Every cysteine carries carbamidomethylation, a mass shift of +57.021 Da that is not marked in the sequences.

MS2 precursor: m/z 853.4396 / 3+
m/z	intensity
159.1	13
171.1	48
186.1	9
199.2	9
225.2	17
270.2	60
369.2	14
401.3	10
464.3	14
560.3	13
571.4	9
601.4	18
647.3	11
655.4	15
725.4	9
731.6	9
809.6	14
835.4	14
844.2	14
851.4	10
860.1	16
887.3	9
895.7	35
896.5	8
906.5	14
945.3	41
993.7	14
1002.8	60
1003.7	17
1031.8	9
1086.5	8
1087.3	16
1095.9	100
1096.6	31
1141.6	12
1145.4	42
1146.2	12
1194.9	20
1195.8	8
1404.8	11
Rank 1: AVVVWDVATGRPLCGAPAHHTESK, 0.99
Mass error: +4.3 ppm
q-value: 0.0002
Source protein: Cilia- and flagella-associated protein 52 (Tb11.02.5550, Q384Q0)
Residues the ladder does not order: A1-V2, T9-R11, P12-A16, P17-H19, T21-K24
Fragment ions: 464.3 [y4]; 601.4 [y5 +H]; 906.5 [y8 +PAH]; 1404.8 [y13]; 860.1 [y16++ +TGR]; 895.7 [y17++ +A]; 945.3 [y18++ +V]; 1002.8 [y19++ +D]; 1095.9 [y20++ +W]; 1145.4 [y21++ +V]; 1194.9 [y22++ +V]; 171.1 [b2 +AV]; 270.2 [b3 +V]; 369.2 [b4 +V]; 993.7 [y19-H2O++]; 809.6 [y7 or y15++]; 159.1 [imm W]

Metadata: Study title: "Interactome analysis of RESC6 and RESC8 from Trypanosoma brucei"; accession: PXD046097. Species sampled: Trypanosoma brucei. Recorded for this sample: strain: procyclic form 29-13; material: mitochondrial extract; extract: streptavidin pulldown of biotinylated proteins; genotype: RESC8-TurboID, RESC14 RNAi. For digestion, trypsin was used. Run on Orbitrap Fusion Lumos, fragmented with HCD. Expect fragment mass errors of up to 0.5 m/z.